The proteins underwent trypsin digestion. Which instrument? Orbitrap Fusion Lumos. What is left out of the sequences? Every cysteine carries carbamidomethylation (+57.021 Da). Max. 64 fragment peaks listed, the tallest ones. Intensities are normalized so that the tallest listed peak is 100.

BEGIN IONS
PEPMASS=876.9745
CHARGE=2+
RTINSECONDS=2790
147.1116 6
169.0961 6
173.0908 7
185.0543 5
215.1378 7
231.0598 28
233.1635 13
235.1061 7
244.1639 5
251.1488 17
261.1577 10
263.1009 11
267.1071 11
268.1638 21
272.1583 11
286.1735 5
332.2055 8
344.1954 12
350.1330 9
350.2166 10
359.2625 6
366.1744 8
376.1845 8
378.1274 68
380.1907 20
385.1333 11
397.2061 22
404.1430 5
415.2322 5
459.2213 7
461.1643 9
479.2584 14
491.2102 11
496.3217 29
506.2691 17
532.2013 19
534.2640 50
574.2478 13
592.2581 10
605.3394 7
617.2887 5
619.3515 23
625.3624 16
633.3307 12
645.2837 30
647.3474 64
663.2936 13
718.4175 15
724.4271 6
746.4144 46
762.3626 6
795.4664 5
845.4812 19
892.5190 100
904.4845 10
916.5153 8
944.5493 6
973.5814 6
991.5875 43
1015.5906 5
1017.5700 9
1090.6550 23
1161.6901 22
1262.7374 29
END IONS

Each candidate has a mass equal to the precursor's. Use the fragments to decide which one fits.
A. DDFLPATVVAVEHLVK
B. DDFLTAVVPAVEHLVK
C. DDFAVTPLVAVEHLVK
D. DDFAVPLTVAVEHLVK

Answer: B

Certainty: firm
Peaks accounted for: 892.5190: y8; 378.1274: b3; 647.3474: internal PAVEHL; 534.2640: internal PAVEH; 991.5875: y9; 645.2837: b6-H2O; 496.3217: y4; 1262.7374: y12; 231.0598: b2; 1090.6550: y10; 1161.6901: y11; 397.2061: internal PAVE; 268.1638: internal VPA; 380.1907: internal EHL; 251.1488: internal HL; 625.3624: y5; 479.2584: internal VEHL; 574.2478: b5-H2O; 663.2936: b6; 233.1635: internal FL-CO; 267.1071: internal EH; 272.1583: internal TAV; 491.2102: b4; 263.1009: internal DF; 592.2581: b5; 350.2166: internal HLV; 261.1577: internal FL; 350.1330: a3; 376.1845: internal DFL; 366.1744: internal VEH; 215.1378: internal LT; 173.0908: internal TA; 235.1061: internal DF-CO; 724.4271: y6; 147.1116: y1; 359.2625: y3; 973.5814: y9-H2O; 169.0961: internal PA; 762.3626: b7; 795.4664: y7; 286.1735: internal LTA